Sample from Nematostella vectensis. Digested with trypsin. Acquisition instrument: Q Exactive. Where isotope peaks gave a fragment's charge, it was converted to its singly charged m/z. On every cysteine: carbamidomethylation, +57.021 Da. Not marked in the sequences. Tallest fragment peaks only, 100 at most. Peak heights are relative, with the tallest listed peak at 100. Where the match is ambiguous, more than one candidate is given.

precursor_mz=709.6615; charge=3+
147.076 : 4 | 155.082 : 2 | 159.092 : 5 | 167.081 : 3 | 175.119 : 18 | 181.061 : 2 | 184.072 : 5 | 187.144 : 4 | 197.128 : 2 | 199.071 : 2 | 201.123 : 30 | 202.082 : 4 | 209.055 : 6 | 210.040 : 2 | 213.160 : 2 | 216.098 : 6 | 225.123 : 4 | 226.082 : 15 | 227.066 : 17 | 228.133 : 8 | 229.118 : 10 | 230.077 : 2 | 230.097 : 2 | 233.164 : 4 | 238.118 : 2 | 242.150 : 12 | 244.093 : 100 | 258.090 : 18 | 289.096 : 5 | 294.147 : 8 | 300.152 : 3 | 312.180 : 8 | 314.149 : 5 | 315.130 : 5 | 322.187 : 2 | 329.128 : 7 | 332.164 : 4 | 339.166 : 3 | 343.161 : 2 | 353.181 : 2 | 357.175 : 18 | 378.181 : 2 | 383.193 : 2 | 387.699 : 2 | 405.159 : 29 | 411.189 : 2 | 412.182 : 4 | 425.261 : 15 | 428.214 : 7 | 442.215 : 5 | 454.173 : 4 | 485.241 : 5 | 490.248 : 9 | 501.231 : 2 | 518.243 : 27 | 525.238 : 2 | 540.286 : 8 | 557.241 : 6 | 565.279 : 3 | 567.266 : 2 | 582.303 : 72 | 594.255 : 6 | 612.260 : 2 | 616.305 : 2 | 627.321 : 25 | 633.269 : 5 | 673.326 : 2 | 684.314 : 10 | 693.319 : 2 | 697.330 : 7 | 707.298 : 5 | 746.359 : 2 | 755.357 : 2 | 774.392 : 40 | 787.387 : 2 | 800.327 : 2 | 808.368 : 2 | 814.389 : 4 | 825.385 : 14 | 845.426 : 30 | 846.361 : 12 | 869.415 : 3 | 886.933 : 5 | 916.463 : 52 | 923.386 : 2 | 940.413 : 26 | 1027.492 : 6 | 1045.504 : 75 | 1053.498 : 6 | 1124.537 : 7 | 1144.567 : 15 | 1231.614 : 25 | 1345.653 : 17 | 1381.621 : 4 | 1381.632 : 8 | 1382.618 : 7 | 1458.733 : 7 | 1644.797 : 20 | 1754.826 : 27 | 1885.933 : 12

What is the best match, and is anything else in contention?
1) DIPCFIPCAIDQDPYFR, probability 99%

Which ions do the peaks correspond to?
582.303 y4 | 201.123 a2 | 405.159 PCF internal | 518.243 y8-H2O++ | 940.413 y7 | 357.175 IDQ internal | 175.119 y1 | 825.385 y6 | 229.118 b2 | 1124.537 y9 | 329.128 PCA internal | 697.330 y5 | 1382.618 y11 isotope | 428.214 AIDQ internal | 1053.498 y8 | 557.241 PCAID internal | 442.215 IPCA internal | 633.269 b5 | 1381.621 y11 | 565.279 y4-NH3 | 322.187 y2 | 808.368 y6-NH3 | 746.359 b6 | 923.386 y7-NH3

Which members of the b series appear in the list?
b2, b5 and b6.

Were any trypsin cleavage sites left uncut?
There are none.